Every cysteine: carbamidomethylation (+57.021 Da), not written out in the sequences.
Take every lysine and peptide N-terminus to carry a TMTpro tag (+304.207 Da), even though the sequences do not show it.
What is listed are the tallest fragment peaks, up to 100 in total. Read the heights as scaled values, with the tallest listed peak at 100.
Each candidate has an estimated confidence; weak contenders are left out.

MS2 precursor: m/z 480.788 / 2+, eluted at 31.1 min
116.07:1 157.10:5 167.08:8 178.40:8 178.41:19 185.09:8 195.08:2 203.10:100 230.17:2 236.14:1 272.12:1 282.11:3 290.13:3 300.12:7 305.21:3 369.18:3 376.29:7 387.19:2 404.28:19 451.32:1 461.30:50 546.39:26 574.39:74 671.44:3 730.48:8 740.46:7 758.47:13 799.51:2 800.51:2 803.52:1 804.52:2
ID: VGIPSPS, probability 0.65; or VGLPSPS, probability 0.35
Neutral mass: 959.561 Da
Fragment matches under the best match: {"185.09": "y2-H2O", "203.10": "y2", "272.12": "y3-H2O", "290.13": "y3", "305.21": "whole tag", "369.18": "y4-H2O", "376.29": "a1", "387.19": "y4", "404.28": "b1", "461.30": "b2", "546.39": "a3", "574.39": "b3", "671.44": "b4", "730.48": "a5", "740.46": "b5-H2O", "758.47": "b5"}

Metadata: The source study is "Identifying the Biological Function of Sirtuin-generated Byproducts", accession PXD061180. The sample analysed here came from Homo sapiens. Sample conditions: strain: HCT116; material: cell lysate; extract: soluble fraction after 48-58 °C heat gradient; multiplexed treatments: water control, O-acetyl-ADP-ribose, ADP-ribose, nicotinamide, NAD, AMP (1 mM each). The enzyme used for digestion was trypsin. For these measurements the instrument was Orbitrap Fusion Lumos and fragmentation was done by HCD.